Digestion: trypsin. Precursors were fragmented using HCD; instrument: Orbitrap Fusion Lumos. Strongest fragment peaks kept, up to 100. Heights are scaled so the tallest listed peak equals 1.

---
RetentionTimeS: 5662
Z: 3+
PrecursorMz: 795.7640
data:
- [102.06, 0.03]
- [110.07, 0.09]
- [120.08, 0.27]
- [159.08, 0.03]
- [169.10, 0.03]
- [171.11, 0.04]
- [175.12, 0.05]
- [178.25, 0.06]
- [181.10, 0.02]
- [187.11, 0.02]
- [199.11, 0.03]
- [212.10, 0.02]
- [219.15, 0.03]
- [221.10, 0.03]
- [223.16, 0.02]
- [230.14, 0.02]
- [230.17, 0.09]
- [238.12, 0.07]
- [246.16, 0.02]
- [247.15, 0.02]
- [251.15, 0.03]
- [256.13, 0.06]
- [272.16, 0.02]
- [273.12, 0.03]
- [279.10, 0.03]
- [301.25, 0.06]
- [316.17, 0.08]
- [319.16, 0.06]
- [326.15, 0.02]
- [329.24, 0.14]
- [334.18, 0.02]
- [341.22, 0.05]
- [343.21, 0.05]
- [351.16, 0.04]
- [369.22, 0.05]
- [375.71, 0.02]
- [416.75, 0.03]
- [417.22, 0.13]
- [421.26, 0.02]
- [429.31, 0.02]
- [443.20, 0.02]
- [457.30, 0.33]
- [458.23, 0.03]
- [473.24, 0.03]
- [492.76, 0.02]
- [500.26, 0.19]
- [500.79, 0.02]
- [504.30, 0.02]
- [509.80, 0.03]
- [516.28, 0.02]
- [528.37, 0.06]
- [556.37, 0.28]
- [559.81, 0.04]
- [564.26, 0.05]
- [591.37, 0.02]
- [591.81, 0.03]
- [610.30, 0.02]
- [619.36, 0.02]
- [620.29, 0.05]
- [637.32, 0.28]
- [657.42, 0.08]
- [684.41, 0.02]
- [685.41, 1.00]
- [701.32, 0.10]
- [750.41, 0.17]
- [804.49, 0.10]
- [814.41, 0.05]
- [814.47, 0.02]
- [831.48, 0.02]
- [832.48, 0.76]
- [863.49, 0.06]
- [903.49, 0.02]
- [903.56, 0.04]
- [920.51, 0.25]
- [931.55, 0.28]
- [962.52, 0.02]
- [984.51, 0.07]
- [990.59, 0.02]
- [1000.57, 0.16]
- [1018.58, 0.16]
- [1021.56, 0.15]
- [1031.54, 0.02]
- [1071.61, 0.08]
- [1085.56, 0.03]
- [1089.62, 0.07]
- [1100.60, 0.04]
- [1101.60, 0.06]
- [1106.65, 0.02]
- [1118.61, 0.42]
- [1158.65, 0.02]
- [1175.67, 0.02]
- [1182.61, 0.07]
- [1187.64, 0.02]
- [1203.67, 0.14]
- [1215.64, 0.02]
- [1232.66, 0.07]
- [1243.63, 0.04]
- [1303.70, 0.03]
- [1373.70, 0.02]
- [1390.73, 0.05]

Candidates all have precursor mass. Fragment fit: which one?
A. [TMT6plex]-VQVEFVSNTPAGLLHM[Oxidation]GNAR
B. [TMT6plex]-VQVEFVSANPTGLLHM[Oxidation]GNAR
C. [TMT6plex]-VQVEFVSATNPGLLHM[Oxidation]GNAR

B, that is, [TMT6plex]-VQVEFVSANPTGLLHM[Oxidation]GNAR. In terms of matched b and y ions, the counts are 16 for A, 21 for B and 17 for C.

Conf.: high
Explained peaks:
* 102.06 = imm(E)
* 110.07 = imm(H)
* 120.08 = imm(F)
* 159.08 = int SA
* 169.10 = int VS-H2O
* 171.11 = int GL
* 175.12 = y1
* 181.10 = int PT-H2O
* 187.11 = int VS
* 199.11 = int PT
* 212.10 = int NP
* 219.15 = int FV-CO
* 223.16 = int LH-CO
* 230.17 = intact tag
* 238.12 = int PTG-H2O
* 246.16 = y2
* 247.15 = int FV
* 251.15 = int LH
* 256.13 = int PTG
* 272.16 = int TGL
* 273.12 = int SAN
* 301.25 = a1
* 316.17 = int FVS-H2O
* 319.16 = y6-CH4SO++
* 329.24 = b1
* 334.18 = int FVS
* 351.16 = y6++
* 369.22 = int PTGL
* 417.22 = y4
* 421.26 = int GLLH
* 429.31 = a2
* 457.30 = b2
* 492.76 = y9++
* 500.26 = y5-CH4SO
* 528.37 = a3
* 556.37 = b3
* 559.81 = y11-CH4SO++
* 564.26 = y5
* 591.81 = y11++
* 619.36 = int PTGLLH
* 637.32 = y6-CH4SO
* 657.42 = a4
* 685.41 = b4
* 701.32 = y6
* 750.41 = y7-CH4SO
* 804.49 = a5
* 814.41 = y7
* 814.47 = b5-H2O
* 832.48 = b5
* 863.49 = y8-CH4SO
* 903.56 = a6
* 920.51 = y9-CH4SO
* 931.55 = b6
* 984.51 = y9
* 990.59 = a7
* 1000.57 = b7-H2O
* 1018.58 = b7
* 1021.56 = y10-CH4SO
* 1071.61 = b8-H2O
* 1085.56 = y10
* 1089.62 = b8
* 1118.61 = y11-CH4SO
* 1175.67 = a9
* 1182.61 = y11
* 1203.67 = b9
* 1232.66 = y12-CH4SO
* 1303.70 = y13-CH4SO
* 1390.73 = y14-CH4SO